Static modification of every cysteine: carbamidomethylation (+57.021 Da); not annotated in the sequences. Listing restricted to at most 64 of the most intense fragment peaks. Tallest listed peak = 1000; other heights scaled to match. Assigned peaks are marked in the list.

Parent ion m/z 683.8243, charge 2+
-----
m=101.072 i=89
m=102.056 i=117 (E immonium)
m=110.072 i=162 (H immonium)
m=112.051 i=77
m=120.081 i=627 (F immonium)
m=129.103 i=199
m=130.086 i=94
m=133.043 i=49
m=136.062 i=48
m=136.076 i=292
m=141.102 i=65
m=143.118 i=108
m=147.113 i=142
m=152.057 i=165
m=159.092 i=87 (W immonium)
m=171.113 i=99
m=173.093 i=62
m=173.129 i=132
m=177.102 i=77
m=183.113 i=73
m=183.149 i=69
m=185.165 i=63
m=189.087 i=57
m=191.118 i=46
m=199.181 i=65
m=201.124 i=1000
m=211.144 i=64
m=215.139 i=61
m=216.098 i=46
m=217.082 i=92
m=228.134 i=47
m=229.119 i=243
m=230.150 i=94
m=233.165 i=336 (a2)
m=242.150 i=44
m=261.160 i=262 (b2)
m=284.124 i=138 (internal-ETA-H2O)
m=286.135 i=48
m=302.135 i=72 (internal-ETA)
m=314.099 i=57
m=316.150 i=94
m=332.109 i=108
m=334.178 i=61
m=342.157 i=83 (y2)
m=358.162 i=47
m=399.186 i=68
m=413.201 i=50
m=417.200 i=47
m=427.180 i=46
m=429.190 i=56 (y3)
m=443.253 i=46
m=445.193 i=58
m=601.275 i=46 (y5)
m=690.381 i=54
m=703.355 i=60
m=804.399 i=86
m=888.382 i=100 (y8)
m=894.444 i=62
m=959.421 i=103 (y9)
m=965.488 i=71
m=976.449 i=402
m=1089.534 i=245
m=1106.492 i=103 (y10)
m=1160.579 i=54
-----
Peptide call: IFFAGTETASHW
Confidence in the match: highly likely, 85%
Mass error: -1.0 ppm; Explained intensity: 29%; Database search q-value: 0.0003; Protein match: Amine oxidase [flavin-containing] B (Maob, Q8BW75); Taxon: Mus musculus; Termini: one end was not made by the enzyme; Stretches of unproven order: I1-F2, G5-E7, T8-A9, H11-W12

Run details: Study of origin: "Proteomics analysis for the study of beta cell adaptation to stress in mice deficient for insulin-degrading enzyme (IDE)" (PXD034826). The sample was prepared from Mus musculus. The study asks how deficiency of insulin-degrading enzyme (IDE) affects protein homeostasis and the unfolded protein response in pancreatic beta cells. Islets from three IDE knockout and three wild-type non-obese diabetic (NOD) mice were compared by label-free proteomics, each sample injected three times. Sample conditions: strain: NOD; material: pancreatic islets. Digestion enzyme: trypsin. Instrument | timsTOF. Fragment m/z values are singly charged equivalents where a charge could be assigned, and as recorded otherwise.